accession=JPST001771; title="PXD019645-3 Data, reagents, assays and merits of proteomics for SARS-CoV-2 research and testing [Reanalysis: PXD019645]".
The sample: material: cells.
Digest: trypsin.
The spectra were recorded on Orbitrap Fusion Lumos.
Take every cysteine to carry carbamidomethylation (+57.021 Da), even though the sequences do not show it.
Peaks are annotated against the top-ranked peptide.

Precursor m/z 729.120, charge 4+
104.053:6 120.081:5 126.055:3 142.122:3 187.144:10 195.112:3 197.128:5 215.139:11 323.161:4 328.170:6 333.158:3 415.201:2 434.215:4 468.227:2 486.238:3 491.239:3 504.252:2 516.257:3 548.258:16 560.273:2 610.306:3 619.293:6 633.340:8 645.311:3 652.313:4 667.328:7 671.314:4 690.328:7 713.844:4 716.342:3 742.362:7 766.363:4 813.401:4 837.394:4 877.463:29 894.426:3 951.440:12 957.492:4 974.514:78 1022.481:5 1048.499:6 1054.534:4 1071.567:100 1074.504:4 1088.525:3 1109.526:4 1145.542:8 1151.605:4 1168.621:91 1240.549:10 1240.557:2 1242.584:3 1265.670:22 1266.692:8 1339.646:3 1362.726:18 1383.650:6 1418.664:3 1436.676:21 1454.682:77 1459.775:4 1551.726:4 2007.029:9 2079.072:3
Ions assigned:
104.05,immonium M
120.08,immonium F
187.14,a2
195.11,int(PP)
197.13,b2-H2O
215.14,b2
328.17,b3-H2O
415.20,b4-H2O
434.22,int(PGHAA)
486.24,b5-H2O
491.24,int(PGHAAG)
504.25,b5
610.31,y5
633.34,y12 2+
667.33,y6
690.33,b16-H2O 2+
877.46,y8
957.49,y9-NH3
974.51,y9
1054.53,y10-NH3
1071.57,y10
1168.62,y11
1265.67,y12
1362.73,y13
1436.68,b17-H2O
1454.68,b17
1459.78,y14
1551.73,b18
2007.03,y21
Interpretation: LTMSAGGFAAPGHAAGGPPPPPPPLGPHSNR
Estimated confidence: fairly confident
Elemental formula: C130H197N39O36S | Monoisotopic mass: 2912.4504 Da | Matched intensity: 77% | Backbone bonds with an ion: 12 of 30 | Precursor neutral mass: 2912.451 Da | Order not shown by the fragments: L1-T2, M3-A5, G6-A10, P11-G17, P24-L25, P27-R31